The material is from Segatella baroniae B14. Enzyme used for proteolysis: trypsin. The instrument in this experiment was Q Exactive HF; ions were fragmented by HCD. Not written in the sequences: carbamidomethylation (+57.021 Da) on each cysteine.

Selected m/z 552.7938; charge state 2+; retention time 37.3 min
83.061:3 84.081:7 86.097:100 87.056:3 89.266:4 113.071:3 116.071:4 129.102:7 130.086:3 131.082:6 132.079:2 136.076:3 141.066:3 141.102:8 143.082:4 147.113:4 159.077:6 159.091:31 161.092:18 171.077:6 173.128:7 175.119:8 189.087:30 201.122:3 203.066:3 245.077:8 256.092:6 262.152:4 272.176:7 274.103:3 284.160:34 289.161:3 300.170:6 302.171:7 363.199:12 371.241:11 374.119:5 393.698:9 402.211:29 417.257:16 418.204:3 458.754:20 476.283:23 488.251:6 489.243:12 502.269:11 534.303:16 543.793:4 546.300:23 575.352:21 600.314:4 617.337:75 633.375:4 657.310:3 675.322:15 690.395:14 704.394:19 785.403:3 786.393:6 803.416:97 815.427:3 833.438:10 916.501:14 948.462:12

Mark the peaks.
y1+ 147.113, y3+ 417.257, y4+ 546.300, y5+ 617.337, y6+ 803.416, y6++ 402.211, y7+ 916.501, y7++ 458.754, y8++ 502.269, b2+ 189.087, b3+ 302.171, b4+ 488.251, y1-H2O+ 129.102, y1-NH3+ 130.086, y5-NH3+ 600.314, y5-H2O++ 300.170, y6-H2O+ 785.403, y6-NH3+ 786.393, y6-NH3++ 393.698, b2-H2O+ 171.077, b3-H2O+ 284.160, a2+ 161.092, precursor-H2O++ 543.793, int(SI-CO) 173.128, int(SI) 201.122, imm. K-NH3 84.081, imm. L/I 86.097, imm. N 87.056, imm. W 159.091

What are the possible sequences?
TSIWAENRK (0.99)
Probably co-isolated: ASDEEVLTSR, 2+, precursor 553.77. Ions: b2+ 159.077, y1+ 175.119, y2+ 262.152, b3+ 274.103, y3+ 363.199, y4+ 476.283, y5+ 575.352, y6+ 704.394, y7+ 833.438, y8+ 948.462